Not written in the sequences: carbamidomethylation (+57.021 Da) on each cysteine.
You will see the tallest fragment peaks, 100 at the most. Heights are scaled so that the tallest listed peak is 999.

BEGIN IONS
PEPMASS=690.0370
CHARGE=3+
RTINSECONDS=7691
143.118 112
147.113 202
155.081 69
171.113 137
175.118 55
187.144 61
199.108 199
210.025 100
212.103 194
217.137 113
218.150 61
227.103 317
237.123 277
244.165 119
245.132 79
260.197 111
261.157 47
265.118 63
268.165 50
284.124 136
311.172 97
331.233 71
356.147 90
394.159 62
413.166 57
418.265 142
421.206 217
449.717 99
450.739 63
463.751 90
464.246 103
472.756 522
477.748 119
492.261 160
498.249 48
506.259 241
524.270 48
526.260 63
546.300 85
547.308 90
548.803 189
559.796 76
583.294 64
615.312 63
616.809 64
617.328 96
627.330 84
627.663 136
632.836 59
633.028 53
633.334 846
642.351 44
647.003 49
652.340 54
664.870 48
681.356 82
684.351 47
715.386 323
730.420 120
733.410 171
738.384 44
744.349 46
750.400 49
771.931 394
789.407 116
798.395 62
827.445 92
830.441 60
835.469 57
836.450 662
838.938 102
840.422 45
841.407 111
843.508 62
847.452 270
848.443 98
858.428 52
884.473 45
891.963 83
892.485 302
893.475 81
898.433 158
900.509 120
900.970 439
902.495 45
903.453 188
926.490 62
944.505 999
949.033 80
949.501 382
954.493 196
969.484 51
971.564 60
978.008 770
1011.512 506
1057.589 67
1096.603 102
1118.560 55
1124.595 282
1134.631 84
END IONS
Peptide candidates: {"LGPEEITRDIPNVSESALK": 0.99}
Elemental formula: C89H150N24O32; Calculated monoisotopic mass: 2067.0848 Da; Precursor mass error: +2.1 ppm; Cleavages seen: 15 of 18; Protein: DNA-directed RNA polymerase subunit beta (rpoB, Q932F8); Residues: 803-821; Protein's organism: Staphylococcus aureus; Neutral mass: 2067.089 Da; Order taken from the database: T7-D9, V13-S14
Peak identities:
147.11	y(1)+
260.20	y(2)+
331.23	y(3)+
418.27	y(4)+
547.31	y(5)+
733.41	y(7)+
847.45	y(8)+
944.51	y(9)+
472.76	y(9)++
1057.59	y(10)+
715.39	y(13)++
771.93	y(14)++
836.45	y(15)++
900.97	y(16)++
949.50	y(17)++
633.33	y(17)+++
978.01	y(18)++
652.34	y(18)+++
171.11	b(2)+
268.17	b(3)+
1011.51	b(9)+
506.26	b(9)++
1124.60	b(10)+
926.49	y(9)-H2O+
463.75	y(9)-H2O++
464.25	y(9)-NH3++
827.45	y(15)-H2O++
891.96	y(16)-H2O++
143.12	a(2)+
1096.60	a(10)+
155.08	GP internal
199.11	PE-CO internal
212.10	PN internal
227.10	PE internal
284.12	GPE internal
311.17	PNV internal
356.15	PEE internal
413.17	GPEE internal

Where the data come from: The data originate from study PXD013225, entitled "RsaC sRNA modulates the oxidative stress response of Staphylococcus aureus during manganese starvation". Sample: Staphylococcus aureus. The sample: material: cytoplasmic proteins; method: label-free nanoLC-MS/MS. Protease for the digest: trypsin.